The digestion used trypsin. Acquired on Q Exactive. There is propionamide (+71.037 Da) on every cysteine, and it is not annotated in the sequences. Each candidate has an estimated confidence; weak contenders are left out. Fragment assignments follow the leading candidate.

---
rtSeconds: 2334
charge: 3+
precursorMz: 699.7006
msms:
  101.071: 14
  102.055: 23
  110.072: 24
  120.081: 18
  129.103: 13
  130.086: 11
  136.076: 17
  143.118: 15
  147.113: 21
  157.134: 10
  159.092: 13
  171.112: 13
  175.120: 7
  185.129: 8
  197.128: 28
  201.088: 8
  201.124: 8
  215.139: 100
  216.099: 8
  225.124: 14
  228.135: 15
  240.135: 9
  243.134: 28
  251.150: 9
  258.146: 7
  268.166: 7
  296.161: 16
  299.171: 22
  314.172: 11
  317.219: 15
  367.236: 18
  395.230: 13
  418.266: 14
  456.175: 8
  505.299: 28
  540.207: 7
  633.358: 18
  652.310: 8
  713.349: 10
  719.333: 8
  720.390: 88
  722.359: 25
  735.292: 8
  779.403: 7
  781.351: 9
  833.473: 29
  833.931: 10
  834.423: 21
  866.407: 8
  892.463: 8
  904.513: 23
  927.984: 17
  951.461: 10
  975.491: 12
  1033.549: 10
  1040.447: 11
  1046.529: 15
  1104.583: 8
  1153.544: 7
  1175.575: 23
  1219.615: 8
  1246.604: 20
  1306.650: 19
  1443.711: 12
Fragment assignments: 147.113: y1 +K, 317.219: y3 +GL, 418.266: y4 +T, 505.299: y5 +S, 633.358: y6 +Q, 720.390: y7 +S, 833.473: y8 +L, 904.513: y9 +A, 1033.549: y10 +E, 1104.583: y11 +A, 1219.615: y12 +D, 1306.650: y13 +S, 1443.711: y14 +H, 722.359: y14^2, 892.463: y17^2 +VQI, 927.984: y18^2 +A, 243.134: b2 +EL, 314.172: b3 +A, 129.103: y1-H2O, 130.086: y1-NH3, 201.124: y4-NH3^2, 713.349: y14-H2O^2, 833.931: y16-H2O^2, 834.423: y16-NH3^2, 225.124: b2-H2O, 296.161: b3-H2O, 395.230: b4-H2O, 975.491: b9-H2O, 1046.529: b10-H2O, 1175.575: b11-H2O, 1246.604: b12-H2O, 102.055: a1, 215.139: a2, 143.118: internal AV-CO, 157.134: internal LA-CO, 171.112: internal AV, 185.129: internal LA, 201.088: internal AE, 216.099: internal SQ, 228.135: internal VQ, 251.150: internal IH, 299.171: internal AVQ, 101.071: Imm-Q, 110.072: Imm-H
Candidate sequences:
  ELAVQIHSDAEALSQSTGLK (secure)
Modifications: none
Chemical formula: C89H149N25O33
Share of listed intensity explained: 79%
Bonds covered: 15 of 19
Observed mass: 2096.080 Da
Order not shown by the fragments: E1-L2, V4-I6, G18-L19